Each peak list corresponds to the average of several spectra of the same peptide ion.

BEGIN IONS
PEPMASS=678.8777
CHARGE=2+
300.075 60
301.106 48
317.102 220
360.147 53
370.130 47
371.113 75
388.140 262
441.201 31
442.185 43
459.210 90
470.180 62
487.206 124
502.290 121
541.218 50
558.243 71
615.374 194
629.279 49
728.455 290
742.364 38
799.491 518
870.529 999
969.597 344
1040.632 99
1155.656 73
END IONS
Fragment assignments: b3-NH3 at 300.08; NDA internal at 301.11; b3 at 317.10; a4 at 360.15; b4-H2O at 370.13; b4-NH3 at 371.11; b4 at 388.14; a5 at 459.21; b5-NH3 at 470.18; b5 at 487.21; y4 at 502.29; b6-NH3 at 541.22; b6 at 558.24; y5 at 615.37; b7 at 629.28; y6 at 728.46; b8 at 742.36; y7 at 799.49; y8 at 870.53; y9 at 969.60; y10 at 1040.63; y11 at 1155.66
Candidate peptides:
#1 SNDAVAALLDLVR (high, 99%)
PTMs: none; Monoisotopic mass: 1355.7409 Da; Share of listed intensity explained: 98%; Bond coverage: 8 of 12; Order not shown by the fragments: S1-N2, D10-R13

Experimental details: Organism: Zea mays. Precursors were fragmented using CID.